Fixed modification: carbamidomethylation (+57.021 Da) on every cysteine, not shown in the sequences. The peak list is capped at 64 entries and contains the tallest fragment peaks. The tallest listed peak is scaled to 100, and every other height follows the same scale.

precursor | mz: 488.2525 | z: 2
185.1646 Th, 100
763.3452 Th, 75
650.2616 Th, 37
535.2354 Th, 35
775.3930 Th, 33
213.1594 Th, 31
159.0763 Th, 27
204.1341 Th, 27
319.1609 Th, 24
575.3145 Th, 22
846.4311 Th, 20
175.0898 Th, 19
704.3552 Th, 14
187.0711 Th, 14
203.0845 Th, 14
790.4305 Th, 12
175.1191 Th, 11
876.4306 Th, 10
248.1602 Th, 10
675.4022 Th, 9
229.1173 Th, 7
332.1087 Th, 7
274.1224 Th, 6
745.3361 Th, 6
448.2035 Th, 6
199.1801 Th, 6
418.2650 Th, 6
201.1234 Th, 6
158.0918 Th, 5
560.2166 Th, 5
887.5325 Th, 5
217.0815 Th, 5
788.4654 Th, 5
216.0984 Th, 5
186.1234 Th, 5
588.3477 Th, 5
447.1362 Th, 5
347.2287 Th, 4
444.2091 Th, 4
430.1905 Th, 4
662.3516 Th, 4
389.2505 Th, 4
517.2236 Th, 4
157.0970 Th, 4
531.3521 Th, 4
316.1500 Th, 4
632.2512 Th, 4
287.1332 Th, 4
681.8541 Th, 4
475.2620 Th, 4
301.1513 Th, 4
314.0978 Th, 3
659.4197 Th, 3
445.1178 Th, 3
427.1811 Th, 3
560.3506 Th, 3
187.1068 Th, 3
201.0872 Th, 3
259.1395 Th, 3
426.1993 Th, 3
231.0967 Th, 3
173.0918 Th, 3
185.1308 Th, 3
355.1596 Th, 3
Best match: VIIDSEDGK
Est. probability: 0.99
Error: -1.6 ppm
Bond coverage: 7 of 8
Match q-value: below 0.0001
Residues whose order the peaks leave open: G8-K9
Annotated peaks:
m/z 185.1646: a2
m/z 186.1234: y2-H2O
m/z 187.1068: y2-NH3
m/z 201.1234: int ID-CO
m/z 204.1341: y2
m/z 213.1594: b2
m/z 217.0815: int SE
m/z 229.1173: int ID
m/z 301.1513: y3-H2O
m/z 314.0978: int DSE-H2O
m/z 316.1500: int IDS
m/z 319.1609: y3
m/z 332.1087: int DSE
m/z 430.1905: y4-H2O
m/z 447.1362: int DSED
m/z 448.2035: y4
m/z 517.2236: y5-H2O
m/z 535.2354: y5
m/z 632.2512: y6-H2O
m/z 650.2616: y6
m/z 745.3361: y7-H2O
m/z 763.3452: y7
m/z 876.4306: y8

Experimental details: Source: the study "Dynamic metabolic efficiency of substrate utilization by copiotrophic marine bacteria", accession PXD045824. Species listed for the study: Alteromonas macleodii and Ruegeria pomeroyi DSS-3. Conditions of this sample: strain: DSS-3; material: cells; medium: acetate. The proteins underwent trypsin digestion. Data acquired on Orbitrap Fusion.